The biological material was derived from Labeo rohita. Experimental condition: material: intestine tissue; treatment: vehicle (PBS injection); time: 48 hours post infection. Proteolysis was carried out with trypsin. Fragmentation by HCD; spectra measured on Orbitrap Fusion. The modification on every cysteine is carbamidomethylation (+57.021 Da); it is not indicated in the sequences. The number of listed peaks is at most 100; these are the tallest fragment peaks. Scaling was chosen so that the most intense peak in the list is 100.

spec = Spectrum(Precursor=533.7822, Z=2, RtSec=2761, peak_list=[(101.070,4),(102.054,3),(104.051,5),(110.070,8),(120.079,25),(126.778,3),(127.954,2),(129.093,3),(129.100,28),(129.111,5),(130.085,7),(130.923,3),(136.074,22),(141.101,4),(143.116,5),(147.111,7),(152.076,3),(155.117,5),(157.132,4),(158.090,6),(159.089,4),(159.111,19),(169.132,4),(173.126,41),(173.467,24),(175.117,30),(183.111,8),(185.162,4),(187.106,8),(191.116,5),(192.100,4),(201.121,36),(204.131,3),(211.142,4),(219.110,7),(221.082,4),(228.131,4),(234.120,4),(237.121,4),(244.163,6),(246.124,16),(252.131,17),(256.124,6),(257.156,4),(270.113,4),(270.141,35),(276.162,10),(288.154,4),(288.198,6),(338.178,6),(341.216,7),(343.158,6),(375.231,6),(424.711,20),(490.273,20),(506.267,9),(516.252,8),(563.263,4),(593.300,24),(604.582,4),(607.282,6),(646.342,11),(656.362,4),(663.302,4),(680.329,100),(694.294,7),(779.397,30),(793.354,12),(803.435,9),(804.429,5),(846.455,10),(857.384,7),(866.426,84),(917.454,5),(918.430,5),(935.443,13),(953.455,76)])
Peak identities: 175.117 y1+, 288.198 y2+, 375.231 y3+, 506.267 y4+, 593.300 y5+, 680.329 y6+, 779.397 y7+, 866.426 y8+, 953.455 y9+, 201.121 b2+, 288.154 b3+, 158.090 y1-NH3+, 663.302 y6-NH3+, 424.711 y8-H2O++, 935.443 y9-H2O+, 183.111 b2-H2O+, 270.141 b3-H2O+, 173.126 a2+, 159.111 internal SV-CO, 187.106 internal SV, 104.051 immonium M, 129.111 immonium R
Match: ISSVSSMSLR
P(correct): 0.99
Other contenders: none close
Modified residues: none
Molecular formula: C43H79N13O16S
Backbone bonds with an ion: 9 of 9
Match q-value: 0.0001
Order not shown by the fragments: none